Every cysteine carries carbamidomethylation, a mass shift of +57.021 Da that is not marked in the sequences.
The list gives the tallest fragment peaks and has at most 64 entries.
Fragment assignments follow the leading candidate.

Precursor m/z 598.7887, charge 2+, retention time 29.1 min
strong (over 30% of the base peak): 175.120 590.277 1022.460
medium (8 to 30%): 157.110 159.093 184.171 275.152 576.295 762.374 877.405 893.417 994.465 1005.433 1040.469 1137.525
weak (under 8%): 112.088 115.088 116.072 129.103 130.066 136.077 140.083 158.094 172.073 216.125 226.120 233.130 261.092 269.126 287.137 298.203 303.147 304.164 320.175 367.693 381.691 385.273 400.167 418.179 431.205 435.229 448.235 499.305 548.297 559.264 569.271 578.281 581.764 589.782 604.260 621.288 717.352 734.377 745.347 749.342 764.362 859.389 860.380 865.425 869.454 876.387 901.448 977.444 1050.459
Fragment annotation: y1 +R 175.120; y2 +E 304.164; y4 +WM 621.288; y5 +Q 749.342; y6 +Q 877.405; y7 +Y 1040.469; b2 +RY 320.175; b3 +Q 448.235; b4 +Q 576.295; b5 +W 762.374; b5++ 381.691; b6 +M 893.417; b7 +E 1022.460; y1-H2O 157.110; y1-NH3 158.094; y2-NH3 287.137; y3-NH3 418.179; y4-NH3 604.260; y6-H2O 859.389; y6-NH3 860.380; b2-NH3 303.147; b3-NH3 431.205; b4-NH3 559.264; b5-NH3 745.347; b6-NH3 876.387; b7-NH3 1005.433; a4 548.297; a5 734.377; a6 865.425; a7 994.465; p-H2O++ 589.782; p-NH3++ 590.277; internal ME 261.092; immonium R-NH3 112.088; immonium Y 136.077; immonium W 159.093
Best match: RYQQWMER (99%)
Elemental formula: C52H77N17O14S
Calculated monoisotopic mass: 1195.5557 Da
Observed mass: 1195.563 Da

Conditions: Sample origin: Homo sapiens. Ion dissociation was performed by HCD.